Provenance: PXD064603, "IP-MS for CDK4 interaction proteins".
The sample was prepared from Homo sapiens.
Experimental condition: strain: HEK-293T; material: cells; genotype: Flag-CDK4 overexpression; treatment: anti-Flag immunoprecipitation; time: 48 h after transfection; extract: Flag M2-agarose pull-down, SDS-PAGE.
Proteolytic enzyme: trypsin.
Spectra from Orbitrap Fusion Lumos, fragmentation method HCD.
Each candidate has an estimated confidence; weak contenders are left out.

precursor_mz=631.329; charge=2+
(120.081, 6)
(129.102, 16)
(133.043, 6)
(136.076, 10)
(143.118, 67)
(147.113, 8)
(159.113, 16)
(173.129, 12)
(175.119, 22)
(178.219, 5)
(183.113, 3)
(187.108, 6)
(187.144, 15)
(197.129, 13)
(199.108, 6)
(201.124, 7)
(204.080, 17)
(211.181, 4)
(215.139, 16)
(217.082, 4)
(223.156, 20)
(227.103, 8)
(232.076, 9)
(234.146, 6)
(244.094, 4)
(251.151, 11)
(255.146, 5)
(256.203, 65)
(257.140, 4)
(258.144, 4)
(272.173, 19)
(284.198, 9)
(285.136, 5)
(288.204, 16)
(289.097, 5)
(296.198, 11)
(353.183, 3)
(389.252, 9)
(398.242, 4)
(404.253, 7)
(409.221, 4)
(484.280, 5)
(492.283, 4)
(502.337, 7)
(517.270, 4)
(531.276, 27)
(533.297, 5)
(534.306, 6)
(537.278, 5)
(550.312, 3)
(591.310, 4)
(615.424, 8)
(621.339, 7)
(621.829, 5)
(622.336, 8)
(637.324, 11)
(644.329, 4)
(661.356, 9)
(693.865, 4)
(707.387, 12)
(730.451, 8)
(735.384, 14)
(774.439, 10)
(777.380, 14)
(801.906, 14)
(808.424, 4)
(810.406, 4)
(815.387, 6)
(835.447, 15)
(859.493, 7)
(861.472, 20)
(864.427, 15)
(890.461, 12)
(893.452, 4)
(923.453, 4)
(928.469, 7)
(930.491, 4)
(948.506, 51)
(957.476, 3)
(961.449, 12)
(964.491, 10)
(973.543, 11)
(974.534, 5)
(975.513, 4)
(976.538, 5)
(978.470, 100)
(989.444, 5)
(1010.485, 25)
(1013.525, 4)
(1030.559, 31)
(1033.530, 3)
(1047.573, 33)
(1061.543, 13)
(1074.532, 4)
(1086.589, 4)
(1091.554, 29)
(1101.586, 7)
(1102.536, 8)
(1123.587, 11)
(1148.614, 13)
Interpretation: [Carbamidomethyl]-LLNENSYVPR
Certainty: 0.85
Molecular formula: C55H88N16O18 | Matched intensity: 33% | Backbone bonds with an ion: 8 of 9 | Protein: Transferrin receptor protein 1 (TFRC, P02786) | Position in protein: 146-155 | Residues the ladder does not order: Y7-V8
Fragment ions:
978.470,y8
143.118,a1
256.203,a2
1091.554,y9
175.119,y1
272.173,y2
864.427,y7
735.384,y6
961.449,y8-NH3
136.076,Imm-Y
284.198,b2
621.339,y5
534.306,y4
537.278,y9-H2O++
255.146,y2-NH3
398.242,b3
1074.532,y9-NH3